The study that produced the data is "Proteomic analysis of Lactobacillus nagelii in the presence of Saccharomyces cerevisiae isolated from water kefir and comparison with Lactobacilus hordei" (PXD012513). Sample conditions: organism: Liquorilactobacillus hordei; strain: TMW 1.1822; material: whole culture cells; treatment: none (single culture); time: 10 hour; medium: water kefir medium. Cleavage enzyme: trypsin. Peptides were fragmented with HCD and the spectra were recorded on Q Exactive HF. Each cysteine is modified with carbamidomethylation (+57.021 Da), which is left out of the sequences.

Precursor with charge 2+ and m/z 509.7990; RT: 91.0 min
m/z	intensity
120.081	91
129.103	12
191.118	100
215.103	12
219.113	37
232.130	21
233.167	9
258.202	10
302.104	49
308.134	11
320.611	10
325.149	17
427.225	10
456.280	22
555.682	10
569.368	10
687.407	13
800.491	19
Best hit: AFLDKVINV (90%)
Elemental formula: C48H79N11O13
Calculated monoisotopic mass: 1017.5859 Da
Precursor error: -2.4 ppm
Intensity explained: 68%
Cleavages seen: 3 of 8
Precursor neutral mass: 1017.583 Da
Fragment matches: 232.130 y2; 687.407 y6; 800.491 y7; 219.113 b2; 215.103 y2-NH3; 191.118 a2; 456.280 int LDKV; 120.081 imm(F)